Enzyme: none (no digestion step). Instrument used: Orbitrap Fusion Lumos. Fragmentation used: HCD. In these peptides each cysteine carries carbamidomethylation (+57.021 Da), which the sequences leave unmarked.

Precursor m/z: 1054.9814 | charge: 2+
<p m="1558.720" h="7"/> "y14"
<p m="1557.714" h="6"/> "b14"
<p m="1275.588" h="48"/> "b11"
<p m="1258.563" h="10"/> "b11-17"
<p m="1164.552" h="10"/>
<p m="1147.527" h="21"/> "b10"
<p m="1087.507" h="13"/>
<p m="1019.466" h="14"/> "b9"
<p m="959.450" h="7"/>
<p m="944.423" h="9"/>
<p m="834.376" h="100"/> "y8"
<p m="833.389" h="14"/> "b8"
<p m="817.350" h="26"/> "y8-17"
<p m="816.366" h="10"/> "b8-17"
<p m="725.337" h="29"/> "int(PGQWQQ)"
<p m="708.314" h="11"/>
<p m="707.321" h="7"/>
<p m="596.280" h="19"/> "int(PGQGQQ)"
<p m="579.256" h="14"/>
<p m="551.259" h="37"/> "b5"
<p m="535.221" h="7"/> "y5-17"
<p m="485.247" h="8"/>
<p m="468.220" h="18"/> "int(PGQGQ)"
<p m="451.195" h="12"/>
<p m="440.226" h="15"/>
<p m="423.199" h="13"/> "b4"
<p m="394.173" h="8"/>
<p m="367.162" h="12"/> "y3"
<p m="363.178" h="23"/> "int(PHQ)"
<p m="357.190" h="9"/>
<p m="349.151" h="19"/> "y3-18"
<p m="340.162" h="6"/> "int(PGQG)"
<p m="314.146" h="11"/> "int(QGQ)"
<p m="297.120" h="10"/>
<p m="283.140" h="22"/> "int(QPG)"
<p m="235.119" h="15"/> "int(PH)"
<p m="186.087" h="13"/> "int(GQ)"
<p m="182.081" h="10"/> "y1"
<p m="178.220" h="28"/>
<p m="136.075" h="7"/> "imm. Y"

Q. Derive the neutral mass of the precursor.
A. By the relation M = (m/z − 1.00728) × 2, M is 2107.948 Da.

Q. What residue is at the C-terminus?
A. Tyrosine (Y).

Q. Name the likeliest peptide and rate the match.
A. TSPHQPGQWQQPGQGQQGY - near certain